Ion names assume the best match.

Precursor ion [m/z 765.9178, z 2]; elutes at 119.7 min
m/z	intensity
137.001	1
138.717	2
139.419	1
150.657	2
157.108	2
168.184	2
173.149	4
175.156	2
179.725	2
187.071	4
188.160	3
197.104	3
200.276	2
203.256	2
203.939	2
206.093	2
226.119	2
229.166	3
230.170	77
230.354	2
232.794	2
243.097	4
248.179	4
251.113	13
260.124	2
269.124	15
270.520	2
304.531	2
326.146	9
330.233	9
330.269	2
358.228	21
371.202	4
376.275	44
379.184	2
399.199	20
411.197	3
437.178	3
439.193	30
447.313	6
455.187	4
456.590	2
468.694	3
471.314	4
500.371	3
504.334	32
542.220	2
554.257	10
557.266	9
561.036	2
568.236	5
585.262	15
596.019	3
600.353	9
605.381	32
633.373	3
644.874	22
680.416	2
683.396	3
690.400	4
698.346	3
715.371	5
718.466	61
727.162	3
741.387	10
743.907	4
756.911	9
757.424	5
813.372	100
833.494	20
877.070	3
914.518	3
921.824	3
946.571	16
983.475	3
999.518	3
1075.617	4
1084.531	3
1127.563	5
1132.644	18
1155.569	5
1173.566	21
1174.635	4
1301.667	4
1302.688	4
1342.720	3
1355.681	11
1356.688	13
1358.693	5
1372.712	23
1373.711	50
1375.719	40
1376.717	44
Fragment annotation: 187.071 -> int. GE, 230.170 -> whole tag, 243.097 -> b2, 371.202 -> a3, 376.275 -> y1, 399.199 -> b3, 439.193 -> b4-NH3, 447.313 -> y2, 504.334 -> y3, 557.266 -> a5, 568.236 -> b5-NH3, 585.262 -> b5, 605.381 -> y4, 644.874 -> y10^2, 698.346 -> b6, 718.466 -> y5, 756.911 -> parent-H2O^2, 813.372 -> b7, 833.494 -> y6, 946.571 -> y7, 1075.617 -> y8, 1084.531 -> b10, 1127.563 -> a11, 1132.644 -> y9, 1155.569 -> b11
Candidate peptides:
* (ac)-AERGELDLTGAK(tmt) | very strong, 99%
Mods: acetylation on the N-terminus and a TMT 6/10/11-plex tag on K12
Chemical formula: C62[13C]4H112N17[15N]O23
Calculated mass: 1529.8252 Da
Explained intensity: 55%
Cleavages seen: 10 of 11
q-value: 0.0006
Source protein: General transcription factor IIF subunit 2 (GTF2F2, P13984)
Location: 2-13
Measured neutral mass: 1529.821 Da

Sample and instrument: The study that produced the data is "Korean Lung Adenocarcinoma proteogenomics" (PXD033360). Species sampled: Homo sapiens. Conditions of this sample: material: lung tissue; clinical group: never-smoker lung adenocarcinoma without EGFR or ALK alteration; extract: tryptic peptides, high-pH reversed-phase fraction, global proteome; fraction: 10. The sample was digested using trypsin. The instrument in this experiment was Q Exactive; ions were fragmented by HCD.